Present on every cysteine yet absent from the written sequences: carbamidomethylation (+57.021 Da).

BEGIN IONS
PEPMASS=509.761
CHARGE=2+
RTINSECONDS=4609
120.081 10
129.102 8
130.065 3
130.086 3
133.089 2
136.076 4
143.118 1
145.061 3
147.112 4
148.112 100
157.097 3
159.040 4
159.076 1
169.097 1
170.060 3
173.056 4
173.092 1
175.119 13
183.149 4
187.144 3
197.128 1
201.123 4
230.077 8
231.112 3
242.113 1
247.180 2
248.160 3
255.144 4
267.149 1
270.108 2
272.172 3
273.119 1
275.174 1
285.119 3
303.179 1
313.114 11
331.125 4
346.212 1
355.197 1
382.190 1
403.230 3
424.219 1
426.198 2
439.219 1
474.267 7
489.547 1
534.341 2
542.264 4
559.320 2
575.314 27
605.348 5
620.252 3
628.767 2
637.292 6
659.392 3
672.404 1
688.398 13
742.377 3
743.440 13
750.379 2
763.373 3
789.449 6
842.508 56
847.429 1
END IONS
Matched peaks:
* 175.119 = y1
* 403.230 = y3
* 474.267 = y4
* 575.314 = y5
* 688.398 = y6
* 789.449 = y7
* 159.040 = b1
* 230.077 = b2
* 331.125 = b3
* 273.119 = y2-NH3
* 313.114 = b3-H2O
* 426.198 = b4-H2O
Rank 1: (+43.01)-DATLTALDR - fairly confident, 85%
Modified residues: carbamylation on the N-terminus | Elemental formula: C41H71N13O17 | Matched intensity: 25% | Backbone bonds with an ion: 7 of 8 | Species: Homo sapiens | Precursor neutral mass: 1017.507 Da | Order taken from the database: L7-D8

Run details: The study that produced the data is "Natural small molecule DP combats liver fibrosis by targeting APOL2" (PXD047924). Species: Homo sapiens. Proteolytic enzyme: trypsin. For these measurements the instrument was Q Exactive and fragmentation was done by HCD.